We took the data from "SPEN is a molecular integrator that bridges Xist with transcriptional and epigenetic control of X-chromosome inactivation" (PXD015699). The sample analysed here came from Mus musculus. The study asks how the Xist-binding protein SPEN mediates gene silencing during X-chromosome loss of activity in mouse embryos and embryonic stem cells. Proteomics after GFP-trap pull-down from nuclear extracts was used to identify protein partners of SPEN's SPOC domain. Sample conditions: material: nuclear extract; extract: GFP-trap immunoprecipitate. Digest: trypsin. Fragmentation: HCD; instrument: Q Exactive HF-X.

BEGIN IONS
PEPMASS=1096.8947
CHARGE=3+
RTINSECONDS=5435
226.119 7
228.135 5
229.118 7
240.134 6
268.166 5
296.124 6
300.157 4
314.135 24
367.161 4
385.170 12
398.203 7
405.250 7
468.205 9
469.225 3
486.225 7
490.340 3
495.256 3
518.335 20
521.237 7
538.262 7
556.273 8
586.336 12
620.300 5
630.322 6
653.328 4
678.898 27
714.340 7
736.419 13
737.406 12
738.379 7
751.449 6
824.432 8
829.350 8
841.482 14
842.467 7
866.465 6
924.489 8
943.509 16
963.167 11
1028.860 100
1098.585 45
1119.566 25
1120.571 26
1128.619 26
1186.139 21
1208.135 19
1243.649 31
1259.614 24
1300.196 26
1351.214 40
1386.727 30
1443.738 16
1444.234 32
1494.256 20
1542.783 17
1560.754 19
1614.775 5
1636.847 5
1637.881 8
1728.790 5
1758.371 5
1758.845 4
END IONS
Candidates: {"GFPTDATLDDIKEWLDDKGQILNIQMRR": 0.90}
Elemental formula: C144H230N40O46S
Bond coverage: 11 of 27
Protein: Lupus La protein homolog (Ssb, P32067)
Protein positions: 117-144
Neutral mass: 3287.662 Da
Order not fixed by the main ion series: G1-F2, D5-T7, I11-E13, W14-D16, K18-G19, Q20-R28
Annotation:
  586.336 y9^2+
  678.898 y11^2+ +KG
  736.419 y12^2+ +D
  943.509 y15^2+ +WLD
  1128.619 y18^2+ +IKE
  1186.139 y19^2+ +D
  1243.649 y20^2+ +D
  1300.196 y21^2+ +L
  1443.738 y24^2+ +DAT
  1494.256 y25^2+ +T
  1542.783 y26^2+ +P
  1028.860 y26^3+
  296.124 internal-PTD-H2O
  314.135 internal-PTD
  385.170 internal-PTDA
  1444.234 y24^2+ 13C